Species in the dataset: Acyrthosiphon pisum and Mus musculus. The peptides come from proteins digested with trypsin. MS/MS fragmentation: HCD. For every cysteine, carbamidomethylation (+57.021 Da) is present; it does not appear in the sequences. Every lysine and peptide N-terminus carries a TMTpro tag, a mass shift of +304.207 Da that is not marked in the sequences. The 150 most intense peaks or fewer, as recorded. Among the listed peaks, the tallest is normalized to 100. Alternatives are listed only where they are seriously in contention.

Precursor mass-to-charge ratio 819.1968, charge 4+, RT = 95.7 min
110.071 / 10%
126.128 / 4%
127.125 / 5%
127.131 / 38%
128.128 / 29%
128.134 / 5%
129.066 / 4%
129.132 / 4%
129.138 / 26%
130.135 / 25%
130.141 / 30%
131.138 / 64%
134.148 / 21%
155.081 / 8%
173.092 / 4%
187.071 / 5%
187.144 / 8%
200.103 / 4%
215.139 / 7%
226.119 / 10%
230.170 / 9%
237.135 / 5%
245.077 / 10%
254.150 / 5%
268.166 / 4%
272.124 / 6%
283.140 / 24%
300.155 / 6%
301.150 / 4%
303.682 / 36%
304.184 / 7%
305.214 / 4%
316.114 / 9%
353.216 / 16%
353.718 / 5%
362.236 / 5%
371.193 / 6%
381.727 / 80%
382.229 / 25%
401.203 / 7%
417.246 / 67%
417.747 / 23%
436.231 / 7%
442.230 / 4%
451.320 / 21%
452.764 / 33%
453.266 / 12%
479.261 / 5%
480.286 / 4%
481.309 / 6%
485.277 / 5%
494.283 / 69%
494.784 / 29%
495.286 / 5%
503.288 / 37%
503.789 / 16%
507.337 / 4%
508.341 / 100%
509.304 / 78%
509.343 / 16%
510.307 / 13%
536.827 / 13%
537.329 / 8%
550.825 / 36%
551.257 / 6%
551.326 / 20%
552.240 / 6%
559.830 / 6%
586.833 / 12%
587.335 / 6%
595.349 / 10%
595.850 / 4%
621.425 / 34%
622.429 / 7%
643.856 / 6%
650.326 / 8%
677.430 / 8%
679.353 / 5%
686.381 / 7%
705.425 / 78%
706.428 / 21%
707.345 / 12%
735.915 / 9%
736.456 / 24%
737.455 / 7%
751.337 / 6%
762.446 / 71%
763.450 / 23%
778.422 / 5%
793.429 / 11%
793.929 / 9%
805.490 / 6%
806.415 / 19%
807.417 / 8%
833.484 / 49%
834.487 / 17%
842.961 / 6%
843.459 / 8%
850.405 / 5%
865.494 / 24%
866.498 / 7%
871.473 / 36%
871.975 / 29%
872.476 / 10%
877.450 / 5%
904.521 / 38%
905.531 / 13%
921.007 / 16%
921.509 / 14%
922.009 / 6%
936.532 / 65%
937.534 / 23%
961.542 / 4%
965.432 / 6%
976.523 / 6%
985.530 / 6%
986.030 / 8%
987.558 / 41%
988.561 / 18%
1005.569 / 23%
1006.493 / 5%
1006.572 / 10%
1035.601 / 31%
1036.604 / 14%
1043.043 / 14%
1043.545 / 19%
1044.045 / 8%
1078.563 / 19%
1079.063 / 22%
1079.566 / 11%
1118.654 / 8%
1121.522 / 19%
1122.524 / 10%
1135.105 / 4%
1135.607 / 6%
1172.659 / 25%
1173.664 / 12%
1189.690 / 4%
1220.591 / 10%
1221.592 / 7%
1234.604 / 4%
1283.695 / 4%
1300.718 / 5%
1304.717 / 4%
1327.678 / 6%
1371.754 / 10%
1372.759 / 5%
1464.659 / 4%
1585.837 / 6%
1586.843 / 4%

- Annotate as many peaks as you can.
  - y1, 451.320
- y2, 508.341
- y3, 621.425
- y4, 736.456
- y5, 865.494
- y6, 936.532
- y7, 1035.601
- y8, 1172.659
- y8++, 586.833
- y9, 1300.718
- y10, 1371.754
- y10++, 686.381
- y11++, 735.915
- y12, 1585.837
- y12++, 793.429
- y13++, 842.961
- y14++, 871.473
- y15++, 921.007
- y16++, 985.530
- y17++, 1043.043
- y18++, 1078.563
- y19++, 1135.105
- b1, 362.236
- b2, 509.304
- b4, 705.425
- b5, 762.446
- b6, 833.484
- b7, 904.521
- b8, 1005.569
- b9, 1118.654
- b10, 1189.690
- b11, 1304.717
- y9-NH3, 1283.695
- y16-H2O++, 976.523
- b8-H2O, 987.558
- a2, 481.309
- a4, 677.430
- a6, 805.490
- int(GA), 129.066
- int(AT-H2O), 155.081
- int(AT), 173.092
- int(AD), 187.071
- int(TL-CO), 187.144
- int(AQ), 200.103
- int(TL), 215.139
- int(HV), 237.135
- int(DE), 245.077
- int(PVG), 254.150
- int(GVD), 272.124
- int(LAD), 300.155
- int(GAAT), 301.150
- int(ADE), 316.114
- int(VGVD), 371.193
- int(TLAD), 401.203
- int(VAQH), 436.231
- immonium H, 110.071
- whole tag, 305.214
- tag reporter, 126.128
- tag reporter, 127.125
- tag reporter, 127.131
- tag reporter, 128.128
- tag reporter, 128.134
- tag reporter, 129.132
- tag reporter, 129.138
- tag reporter, 130.135
- tag reporter, 130.141
- tag reporter, 131.138
- tag reporter, 134.148
- y2 isotope, 509.343
- b2 isotope, 510.307
- y8++ isotope, 587.335
- y3 isotope, 622.429
- b4 isotope, 706.428
- y4 isotope, 737.455
- b5 isotope, 763.450
- y12++ isotope, 793.929
- b6 isotope, 834.487
- y13++ isotope, 843.459
- y5 isotope, 866.498
- y14++ isotope, 871.975
- y14++ 2nd isotope, 872.476
- b7 isotope, 905.531
- y15++ isotope, 921.509
- y15++ 2nd isotope, 922.009
- y6 isotope, 937.534
- y16++ isotope, 986.030
- b8-H2O isotope, 988.561
- b8 isotope, 1006.572
- y7 isotope, 1036.604
- y17++ isotope, 1043.545
- y17++ 2nd isotope, 1044.045
- y18++ isotope, 1079.063
- y18++ 2nd isotope, 1079.566
- y19++ isotope, 1135.607
- y8 isotope, 1173.664
- y10 isotope, 1372.759
- y12 isotope, 1586.843

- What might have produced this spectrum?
  GFPVGAATLADEVGVDVAQHVAEDLGK
P(correct): 0.99
Could also be: n/a

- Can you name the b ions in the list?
  b1, b2, b4, b5, b6, b7, b8, b9, b10 and b11.

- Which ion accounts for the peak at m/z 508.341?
  At m/z 508.341: y2, corresponding to the last 2 residues (GK), charge 1+.

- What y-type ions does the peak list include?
  y1, y2, y3, y4, y5, y6, y7, y8, y9, y10, y11, y12, y13, y14, y15, y16, y17, y18 and y19.

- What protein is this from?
  Trifunctional enzyme subunit alpha, mitochondrial (Hadha, Q8BMS1, Mus musculus), residues 579 to 605.